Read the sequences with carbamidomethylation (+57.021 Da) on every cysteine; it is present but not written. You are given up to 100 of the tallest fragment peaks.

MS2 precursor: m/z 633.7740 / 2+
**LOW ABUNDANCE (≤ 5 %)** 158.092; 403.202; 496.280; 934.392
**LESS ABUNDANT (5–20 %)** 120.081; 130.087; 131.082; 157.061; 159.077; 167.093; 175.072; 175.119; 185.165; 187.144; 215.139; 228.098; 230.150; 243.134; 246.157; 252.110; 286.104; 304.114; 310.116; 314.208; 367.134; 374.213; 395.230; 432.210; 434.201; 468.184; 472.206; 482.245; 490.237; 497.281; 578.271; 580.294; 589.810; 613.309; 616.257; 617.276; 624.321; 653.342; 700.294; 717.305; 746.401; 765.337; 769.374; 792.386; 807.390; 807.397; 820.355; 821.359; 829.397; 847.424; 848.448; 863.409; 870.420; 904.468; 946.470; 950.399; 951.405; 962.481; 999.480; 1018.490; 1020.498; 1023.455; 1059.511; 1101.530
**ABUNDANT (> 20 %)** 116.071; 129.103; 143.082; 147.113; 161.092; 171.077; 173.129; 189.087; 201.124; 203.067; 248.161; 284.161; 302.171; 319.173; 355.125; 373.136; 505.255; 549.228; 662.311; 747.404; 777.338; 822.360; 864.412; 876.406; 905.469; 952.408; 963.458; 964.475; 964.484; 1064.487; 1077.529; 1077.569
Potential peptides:
1. SDTSVDIDDSGR - 99%
Error: -2.9 ppm; Share of listed intensity explained: 20%; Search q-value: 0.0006; Protein's organism: Trypanosoma brucei; Precursor neutral mass: 1265.533 Da; Residues whose order the peaks leave open: S1-D2, S10-G11
Peak assignments:
| m/z | ion |
|---|---|
| 158.092 | y1-NH3 |
| 175.072 | a2 |
| 175.119 | y1 |
| 203.067 | b2 |
| 286.104 | b3-H2O |
| 304.114 | b3 |
| 319.173 | y3 |
| 373.136 | b4-H2O |
| 434.201 | y4 |
| 472.206 | b5-H2O |
| 549.228 | y5 |
| 662.311 | y6 |
| 777.338 | y7 |
| 876.406 | y8 |
| 1064.487 | y10 |

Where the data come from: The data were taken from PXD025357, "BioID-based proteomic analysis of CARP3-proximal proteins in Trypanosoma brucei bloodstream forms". Taxonomy: Trypanosoma brucei. Conditions of this sample: material: cells; time: bloodstream form. Proteolysis: trypsin. These spectra were measured on Q Exactive. The peak lists were processed by MaxQuant, which moves fragments of known charge to their 1+ m/z.